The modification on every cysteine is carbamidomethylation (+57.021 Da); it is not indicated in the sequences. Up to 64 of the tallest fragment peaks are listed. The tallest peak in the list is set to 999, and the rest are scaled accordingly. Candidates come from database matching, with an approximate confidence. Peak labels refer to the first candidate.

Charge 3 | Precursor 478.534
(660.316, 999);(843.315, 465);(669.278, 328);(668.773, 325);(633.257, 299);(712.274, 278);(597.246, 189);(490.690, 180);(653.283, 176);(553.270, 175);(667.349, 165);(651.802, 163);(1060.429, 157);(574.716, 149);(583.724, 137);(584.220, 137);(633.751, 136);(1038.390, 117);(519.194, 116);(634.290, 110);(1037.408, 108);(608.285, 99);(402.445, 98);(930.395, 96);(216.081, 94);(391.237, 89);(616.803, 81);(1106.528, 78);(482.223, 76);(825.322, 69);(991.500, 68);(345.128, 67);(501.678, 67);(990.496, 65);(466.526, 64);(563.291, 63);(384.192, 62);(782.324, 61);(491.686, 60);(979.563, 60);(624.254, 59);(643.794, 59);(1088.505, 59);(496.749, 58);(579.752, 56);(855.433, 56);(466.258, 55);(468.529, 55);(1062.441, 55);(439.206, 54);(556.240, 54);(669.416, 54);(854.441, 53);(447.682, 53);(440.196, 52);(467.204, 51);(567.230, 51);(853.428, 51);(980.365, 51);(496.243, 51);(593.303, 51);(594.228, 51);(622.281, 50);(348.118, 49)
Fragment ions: 482.223 y3 +CFR; 597.246 y4 +D; 712.274 y5 +D; 843.315 y6 +M; 980.365 y7 +H; 490.690 y7^2; 1037.408 y8 +G; 519.194 y8^2; 583.724 y9^2 +E; 633.257 y10^2 +V; 668.773 y11^2 +A; 574.716 y9-18^2; 624.254 y10-18^2; 669.278 y11^2+i
Proposed peptide: PAVEGHMDDCFR (firm, 99%)
Calculated mass: 1432.5864 Da | Share of listed intensity explained: 36% | Bond coverage: 9 of 11 | Observed mass: 1432.580 Da | Order taken from the database: C10-R12

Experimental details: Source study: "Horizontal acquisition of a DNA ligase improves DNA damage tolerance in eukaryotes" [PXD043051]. Sample from Adineta vaga. Recorded for this sample: material: whole animal soluble protein extract. Digested with trypsin. Data acquired on timsTOF Pro.